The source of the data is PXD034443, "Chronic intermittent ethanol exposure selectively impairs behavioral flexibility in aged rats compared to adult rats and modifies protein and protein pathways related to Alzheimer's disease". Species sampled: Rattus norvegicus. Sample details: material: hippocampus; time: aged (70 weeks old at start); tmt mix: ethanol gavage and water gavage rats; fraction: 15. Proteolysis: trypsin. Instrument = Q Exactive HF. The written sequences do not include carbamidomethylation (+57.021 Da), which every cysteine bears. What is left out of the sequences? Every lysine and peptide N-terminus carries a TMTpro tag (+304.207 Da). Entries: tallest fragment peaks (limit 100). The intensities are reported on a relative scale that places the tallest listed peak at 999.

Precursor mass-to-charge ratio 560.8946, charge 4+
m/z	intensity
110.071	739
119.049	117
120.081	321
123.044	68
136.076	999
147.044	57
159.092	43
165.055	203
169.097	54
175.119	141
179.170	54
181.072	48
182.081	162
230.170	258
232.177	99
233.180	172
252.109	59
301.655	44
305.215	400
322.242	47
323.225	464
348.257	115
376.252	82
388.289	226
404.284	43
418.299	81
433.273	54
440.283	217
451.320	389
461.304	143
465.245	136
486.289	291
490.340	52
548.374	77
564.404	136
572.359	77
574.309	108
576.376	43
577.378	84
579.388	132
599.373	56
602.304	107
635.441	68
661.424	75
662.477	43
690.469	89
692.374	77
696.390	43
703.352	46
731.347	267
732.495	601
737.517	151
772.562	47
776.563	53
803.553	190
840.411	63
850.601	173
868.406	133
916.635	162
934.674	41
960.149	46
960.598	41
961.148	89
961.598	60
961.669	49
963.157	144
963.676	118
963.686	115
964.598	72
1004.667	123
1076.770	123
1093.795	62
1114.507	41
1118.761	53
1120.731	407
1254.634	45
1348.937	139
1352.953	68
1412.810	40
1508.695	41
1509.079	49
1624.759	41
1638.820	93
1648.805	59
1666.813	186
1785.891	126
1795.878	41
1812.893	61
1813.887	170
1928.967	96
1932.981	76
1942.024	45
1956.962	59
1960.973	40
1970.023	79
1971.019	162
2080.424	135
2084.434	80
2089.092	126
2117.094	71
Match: KLILKPAIK (confidence 99%)
Mods: only the fixed ones
Molecular formula: C82[13C]28H194N16[15N]8O22
Monoisotopic mass: 2239.5502 Da
Error: -0.4 ppm
Backbone bonds with an ion: 8 of 8
From protein: Microtubule-associated protein 2 (Map2, P15146)
Location: 1491-1499
Organism: Rattus norvegicus
Precursor neutral mass: 2239.549 Da
Fragment assignments: [(305.215, "cleaved tag"), (451.320, "y1"), (564.404, "y2"), (635.441, "y3"), (732.495, "y4"), (737.517, "b1"), (850.601, "b2"), (963.686, "b3"), (1076.770, "b4"), (1509.079, "b5")]